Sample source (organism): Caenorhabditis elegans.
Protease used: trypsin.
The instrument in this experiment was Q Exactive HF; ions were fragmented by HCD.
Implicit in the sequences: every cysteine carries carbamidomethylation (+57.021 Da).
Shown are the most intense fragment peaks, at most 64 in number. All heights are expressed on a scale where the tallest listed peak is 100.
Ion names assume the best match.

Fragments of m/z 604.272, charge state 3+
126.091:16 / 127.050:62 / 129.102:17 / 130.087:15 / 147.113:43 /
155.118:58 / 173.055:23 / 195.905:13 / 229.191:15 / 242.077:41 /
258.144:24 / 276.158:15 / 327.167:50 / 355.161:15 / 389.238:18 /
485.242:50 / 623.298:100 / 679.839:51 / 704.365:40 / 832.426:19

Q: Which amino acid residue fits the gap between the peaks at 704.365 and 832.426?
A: The gap amounts to 128.061; the matching residue is glutamine (Q) at residue mass 128.059.

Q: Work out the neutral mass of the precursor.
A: 1809.794 Da. Working: subtract the proton mass 1.00728 from the m/z, then multiply by 3.

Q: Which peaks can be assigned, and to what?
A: y1 +K (147.113); y2 +E (276.158); y3 +L (389.238); y5 +WE (704.365); y6 +Q (832.426); y7++ +H (485.242); y9++ +FE (623.298); y10++ +I (679.839); b2 +GD (173.055); y1-H2O (129.102); y1-NH3 (130.087); y2-H2O (258.144); b3-H3PO4 (242.077); b4-H3PO4 (355.161)

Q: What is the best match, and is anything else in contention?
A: GDS(ph)LIFEHQWELEK
Estimated confidence: near certain

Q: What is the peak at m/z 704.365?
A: At m/z 704.365 the ion is y5, which denotes the last 5 residues (WELEK), charge 1+.

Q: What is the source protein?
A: Kinesin-like protein unc-104 (unc-104, P23678), residues 1286 to 1299.